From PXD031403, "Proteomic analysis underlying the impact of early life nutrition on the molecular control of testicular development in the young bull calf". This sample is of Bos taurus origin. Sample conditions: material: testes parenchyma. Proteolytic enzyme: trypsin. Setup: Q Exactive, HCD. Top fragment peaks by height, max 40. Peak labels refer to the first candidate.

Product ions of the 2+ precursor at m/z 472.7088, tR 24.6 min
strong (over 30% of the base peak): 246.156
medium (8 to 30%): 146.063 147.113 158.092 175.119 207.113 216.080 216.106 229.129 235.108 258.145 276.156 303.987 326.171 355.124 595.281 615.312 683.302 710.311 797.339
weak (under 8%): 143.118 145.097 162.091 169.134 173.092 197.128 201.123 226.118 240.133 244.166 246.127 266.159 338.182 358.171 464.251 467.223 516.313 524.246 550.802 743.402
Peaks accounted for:
175.119 → y1
338.182 → y2
467.223 → y3
524.246 → y4
595.281 → y5
710.311 → y6
797.339 → y7
235.108 → b2
158.092 → y1-NH3
207.113 → a2
Likeliest peptide: FSDAGEYR - 99%
Mods: none
Molecular formula: C41H57N11O15
Mass error: -0.5 ppm
Bond coverage: 7 of 7
Observed mass: 943.403 Da
Residues whose order the peaks leave open: none